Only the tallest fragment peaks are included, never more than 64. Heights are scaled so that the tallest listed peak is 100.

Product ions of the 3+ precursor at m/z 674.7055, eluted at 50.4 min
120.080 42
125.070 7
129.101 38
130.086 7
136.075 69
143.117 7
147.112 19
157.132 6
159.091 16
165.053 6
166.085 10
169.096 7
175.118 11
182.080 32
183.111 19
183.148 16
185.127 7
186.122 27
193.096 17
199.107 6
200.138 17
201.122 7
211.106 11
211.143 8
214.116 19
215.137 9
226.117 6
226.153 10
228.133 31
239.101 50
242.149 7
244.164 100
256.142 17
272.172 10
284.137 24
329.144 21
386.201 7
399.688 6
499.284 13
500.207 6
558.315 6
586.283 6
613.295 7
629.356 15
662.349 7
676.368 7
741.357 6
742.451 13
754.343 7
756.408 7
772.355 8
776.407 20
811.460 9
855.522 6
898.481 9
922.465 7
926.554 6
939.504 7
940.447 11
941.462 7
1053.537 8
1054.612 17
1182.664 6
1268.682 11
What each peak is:
244.164	y2
129.101	y1-H2O
228.133	b2
147.112	y1
1054.612	y11
200.138	a2
159.091	imm(W)
629.356	y6
742.451	y7
211.106	b2-NH3
226.153	y2-H2O
756.408	y15^2
386.201	int(AAKD)
130.086	y1-NH3
613.295	int(PWSEL)
500.207	int(PWSE)
558.315	y5
855.522	y8
1182.664	y12
926.554	y9
Candidate: LNPWSELQGAAILAAKDPK
Conf.: secure, 99%
Modified residues: none
Formula: C92H148N24O27
Calculated monoisotopic mass: 2021.0946 Da
Error: +0.0 ppm
Backbone bonds with an ion: 11 of 18
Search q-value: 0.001
Observed mass: 2021.095 Da

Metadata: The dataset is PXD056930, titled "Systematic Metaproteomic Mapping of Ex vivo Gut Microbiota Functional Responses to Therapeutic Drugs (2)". Sample details: organism: human gut metagenome; material: feces (ex vivo cultured gut microbiota). The peptides come from proteins digested with trypsin. Acquired on Orbitrap Exploris 480 with HCD.